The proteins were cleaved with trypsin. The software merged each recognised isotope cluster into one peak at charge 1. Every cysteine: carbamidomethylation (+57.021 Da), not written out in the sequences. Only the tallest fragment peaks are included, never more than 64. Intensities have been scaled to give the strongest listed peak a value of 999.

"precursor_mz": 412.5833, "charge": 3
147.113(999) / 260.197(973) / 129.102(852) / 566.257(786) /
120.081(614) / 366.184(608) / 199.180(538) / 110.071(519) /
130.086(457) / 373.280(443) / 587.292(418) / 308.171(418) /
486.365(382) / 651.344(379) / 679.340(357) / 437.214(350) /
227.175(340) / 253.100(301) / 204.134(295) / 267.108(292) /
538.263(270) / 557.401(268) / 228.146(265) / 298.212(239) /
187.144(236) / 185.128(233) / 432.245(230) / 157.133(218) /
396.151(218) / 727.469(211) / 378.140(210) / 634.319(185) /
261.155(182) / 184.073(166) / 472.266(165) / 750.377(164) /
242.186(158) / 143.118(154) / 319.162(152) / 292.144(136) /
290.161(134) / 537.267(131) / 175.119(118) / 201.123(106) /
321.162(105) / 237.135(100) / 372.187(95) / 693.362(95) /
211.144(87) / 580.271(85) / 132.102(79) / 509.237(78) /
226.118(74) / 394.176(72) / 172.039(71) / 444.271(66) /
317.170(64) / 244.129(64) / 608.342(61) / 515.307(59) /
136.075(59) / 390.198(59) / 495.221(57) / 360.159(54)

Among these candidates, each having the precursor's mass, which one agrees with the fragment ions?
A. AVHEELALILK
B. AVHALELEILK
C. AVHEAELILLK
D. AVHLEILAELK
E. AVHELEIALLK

Option A.

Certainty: very high, 99%
Fragment matches: 147.113 is y1; 260.197 is y2; 373.280 is y3; 187.144 is y3^2; 486.365 is y4; 557.401 is y5; 308.171 is b3; 437.214 is b4; 566.257 is b5; 679.340 is b6; 750.377 is b7; 129.102 is y1-18; 130.086 is y1-17; 242.186 is y2-18; 290.161 is b3-18; 143.118 is a2; 538.263 is a5; 651.344 is a6; 157.133 is internal-LA-28; 185.128 is internal-LA; 199.180 is internal-LI-28; 227.175 is internal-LI; 237.135 is internal-VH; 267.108 is internal-HE; 298.212 is internal-LAL; 378.140 is internal-HEE-18; 396.151 is internal-HEE; 495.221 is internal-VHEE; 509.237 is internal-HEEL; 110.071 is H immonium